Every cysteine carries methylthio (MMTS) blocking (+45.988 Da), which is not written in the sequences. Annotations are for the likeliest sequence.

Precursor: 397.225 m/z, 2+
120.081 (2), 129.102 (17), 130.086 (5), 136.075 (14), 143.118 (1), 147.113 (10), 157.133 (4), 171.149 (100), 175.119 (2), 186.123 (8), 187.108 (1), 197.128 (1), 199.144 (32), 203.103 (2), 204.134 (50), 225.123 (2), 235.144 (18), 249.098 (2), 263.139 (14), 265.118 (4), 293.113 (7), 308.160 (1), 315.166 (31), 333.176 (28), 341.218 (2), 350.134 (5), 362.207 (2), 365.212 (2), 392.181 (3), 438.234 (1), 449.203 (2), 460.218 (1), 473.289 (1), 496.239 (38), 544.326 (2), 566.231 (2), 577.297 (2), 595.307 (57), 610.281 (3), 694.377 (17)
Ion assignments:
ion	m/z
y1 +K	147.113
y2 +G	204.134
y3 +E	333.176
y4 +Y	496.239
y5 +V	595.307
y6 +V	694.377
b2 +VV	199.144
y1-H2O	129.102
y1-NH3	130.086
y2-H2O	186.123
y2-NH3	187.108
y3-H2O	315.166
y5-H2O	577.297
a2	171.149
int VY-CO	235.144
int VY	263.139
int YE-CO	265.118
int YE	293.113
int YEG	350.134
int VVY	362.207
int VYE	392.181
int VYEG	449.203
immonium Y	136.075
Putative peptide: VVVYEGK - very high, 99%
PTMs: none
Elemental formula: C37H60N8O11
Theoretical neutral mass: 792.4382 Da
Intensity explained: 94%
Specificity: one end was not made by the enzyme

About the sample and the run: This one is from Marchantia polymorpha. The enzyme used for digestion was trypsin. Instrument: Orbitrap Exploris 480 (fragmentation by HCD).